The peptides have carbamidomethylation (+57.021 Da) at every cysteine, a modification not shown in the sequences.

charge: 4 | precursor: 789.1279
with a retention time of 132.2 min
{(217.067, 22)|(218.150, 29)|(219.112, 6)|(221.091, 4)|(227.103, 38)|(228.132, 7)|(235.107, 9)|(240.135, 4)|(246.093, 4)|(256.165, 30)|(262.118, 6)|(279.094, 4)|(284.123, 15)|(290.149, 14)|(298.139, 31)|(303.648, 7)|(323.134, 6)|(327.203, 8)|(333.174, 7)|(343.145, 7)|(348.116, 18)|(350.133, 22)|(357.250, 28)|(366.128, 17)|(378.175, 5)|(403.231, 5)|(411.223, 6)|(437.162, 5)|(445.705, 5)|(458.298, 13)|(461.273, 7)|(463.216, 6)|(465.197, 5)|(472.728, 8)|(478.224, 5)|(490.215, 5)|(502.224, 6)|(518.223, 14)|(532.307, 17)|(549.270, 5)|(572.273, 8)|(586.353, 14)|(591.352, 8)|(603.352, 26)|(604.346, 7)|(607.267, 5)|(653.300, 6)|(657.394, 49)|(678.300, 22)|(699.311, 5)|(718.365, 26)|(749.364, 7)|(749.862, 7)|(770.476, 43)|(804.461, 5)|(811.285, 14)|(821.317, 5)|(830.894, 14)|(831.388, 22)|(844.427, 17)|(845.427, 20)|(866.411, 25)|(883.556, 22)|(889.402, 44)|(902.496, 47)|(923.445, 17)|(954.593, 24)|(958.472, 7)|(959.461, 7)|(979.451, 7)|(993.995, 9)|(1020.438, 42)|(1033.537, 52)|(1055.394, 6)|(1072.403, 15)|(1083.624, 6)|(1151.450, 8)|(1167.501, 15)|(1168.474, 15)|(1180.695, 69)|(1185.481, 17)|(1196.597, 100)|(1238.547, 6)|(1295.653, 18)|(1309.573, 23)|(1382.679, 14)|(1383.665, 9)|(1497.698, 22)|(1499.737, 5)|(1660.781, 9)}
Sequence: AKYGEEPNMFAALAYDSVYMIADAAKDAK
Posterior probability: 99%
Modifications: none
Chemical formula: C141H213N33O45S2
Calculated mass: 3152.4835 Da
Precursor mass error: -0.3 ppm
Matched intensity: 57%
Backbone bonds with an ion: 21 of 28
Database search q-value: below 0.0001
Protein: ABC transporter substrate-binding protein (IGS65_000420, A0AAX1K2I9)
Order taken from the database: A1-E5, P7-N8, I21-A22, A28-K29
Peak identities: 218.15 y2, 219.11 int(FA), 221.09 int(YG), 227.10 int(EP), 235.11 int(AY), 256.17 int(AAL), 279.09 int(YD), 290.15 int(FAA), 327.20 int(AALA), 333.17 y3, 343.15 int(PNM), 348.12 int(YDS-H2O), 350.13 int(YGE), 366.13 int(YDS), 403.23 int(FAAL), 437.16 int(AYDS), 461.27 y4, 463.22 int(LAYD), 465.20 int(YDSV), 478.22 int(KYGE), 532.31 y5, 549.27 b5, 603.35 y6, 678.30 b6, 718.37 y7, 749.36 y14++, 749.86 y14++ isotope, 830.89 y15++, 831.39 y15++ isotope, 866.41 y16++, 889.40 b8, 902.50 y9, 958.47 y18++, 979.45 b18++, 994.00 y19++, 1020.44 b9, 1033.54 y10, 1167.50 b10, 1196.60 y11, 1238.55 b11, 1295.65 y12, 1309.57 b12, 1382.68 y13, 1497.70 y14, 1660.78 y15

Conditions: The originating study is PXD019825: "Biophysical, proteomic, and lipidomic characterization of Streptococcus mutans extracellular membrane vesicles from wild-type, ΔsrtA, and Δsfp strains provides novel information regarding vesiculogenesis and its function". The biological source of the sample is Streptococcus mutans serotype C. The sample: material: cytoplasmic membrane; medium: Terleckyj defined medium; genotype: srtA deletion. Proteins were digested with trypsin. Run on Q Exactive HF.